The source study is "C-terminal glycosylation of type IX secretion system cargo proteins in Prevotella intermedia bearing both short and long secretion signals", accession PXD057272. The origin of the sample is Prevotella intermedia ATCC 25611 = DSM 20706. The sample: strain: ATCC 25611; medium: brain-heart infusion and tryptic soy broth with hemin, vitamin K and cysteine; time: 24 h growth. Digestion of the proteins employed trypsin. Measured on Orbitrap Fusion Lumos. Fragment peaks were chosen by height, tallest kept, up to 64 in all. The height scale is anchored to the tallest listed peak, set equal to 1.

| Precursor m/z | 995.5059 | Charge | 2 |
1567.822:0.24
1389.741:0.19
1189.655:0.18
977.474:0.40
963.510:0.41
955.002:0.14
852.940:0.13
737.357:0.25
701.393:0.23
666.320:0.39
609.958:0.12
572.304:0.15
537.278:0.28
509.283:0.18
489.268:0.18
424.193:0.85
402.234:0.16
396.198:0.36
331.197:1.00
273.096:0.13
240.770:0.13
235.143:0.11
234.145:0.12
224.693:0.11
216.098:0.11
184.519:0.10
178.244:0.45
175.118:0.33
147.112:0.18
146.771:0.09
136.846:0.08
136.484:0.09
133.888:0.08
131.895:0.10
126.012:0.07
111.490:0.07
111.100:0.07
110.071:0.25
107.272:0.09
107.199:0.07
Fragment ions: 147.112 y1 +K; 234.145 y2 +S; 331.197 y3 +P; 402.234 y4 +A; 489.268 y5 +S; 216.098 b2 +SQ; 424.193 b4 +AH; 537.278 b5 +I; 666.320 b6 +E; 737.357 b7 +A; 572.304 y6-CH4SO; 1189.655 y12-CH4SO; 1389.741 y14-CH4SO; 396.198 a4; 509.283 a5; 963.510 parent-CH4SO++; 110.071 Imm-H
Putative IDs: {"SQAHIEAGAKYVVM[+15.9949]SAPSK": "very high"}
Theoretical neutral mass: 1988.9990 Da | Precursor mass error: -0.9 ppm | Bonds covered: 10 of 18 | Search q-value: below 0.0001 | Observed mass: 1988.997 Da | Order not fixed by the main ion series: S1-Q2, A3-H4, G8-M14